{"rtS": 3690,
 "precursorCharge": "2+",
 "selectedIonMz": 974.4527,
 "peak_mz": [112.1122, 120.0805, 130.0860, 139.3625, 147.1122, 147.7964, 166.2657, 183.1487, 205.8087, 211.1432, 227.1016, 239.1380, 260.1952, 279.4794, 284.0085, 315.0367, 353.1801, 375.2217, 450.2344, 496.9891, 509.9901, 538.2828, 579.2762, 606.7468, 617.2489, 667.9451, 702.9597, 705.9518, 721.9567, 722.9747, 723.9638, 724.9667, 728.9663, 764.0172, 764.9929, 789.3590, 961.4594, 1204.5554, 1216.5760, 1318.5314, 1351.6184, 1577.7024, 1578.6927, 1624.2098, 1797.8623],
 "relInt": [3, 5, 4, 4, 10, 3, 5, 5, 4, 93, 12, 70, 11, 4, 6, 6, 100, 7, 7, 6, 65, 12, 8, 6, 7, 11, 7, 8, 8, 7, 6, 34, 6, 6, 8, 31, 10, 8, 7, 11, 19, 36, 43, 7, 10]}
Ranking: {"[Acetyl]-TLNPEFNEEFFYDIK": "99%"}
PTMs: acetylation on the N-terminus
Precursor error: -1.5 ppm
Matched intensity: 54%
Source protein: Rabphilin-3A (RPH3A, Q9Y2J0)
Residues: 612-626
Precursor neutral mass: 1946.891 Da
Residues the ladder does not order: T1-N3, P4-E5, N7-E8, E9-F11
Identified fragments: 353.1801 -> b3-H2O, 239.1380 -> b2-H2O, 1578.6927 -> y12 iso1, 1577.7024 -> y12, 789.3590 -> y12++, 1351.6184 -> y10, 227.1016 -> int PE, 538.2828 -> y4, 260.1952 -> y2, 961.4594 -> y7, 147.1122 -> y1, 1204.5554 -> y9, 579.2762 -> b5-H2O, 375.2217 -> y3, 617.2489 -> int PEFNE, 450.2344 -> b4-H2O, 120.0805 -> imm(F), 130.0860 -> y1-NH3

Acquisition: The sample material stems from Homo sapiens. The proteins had been digested by trypsin. These are HCD spectra.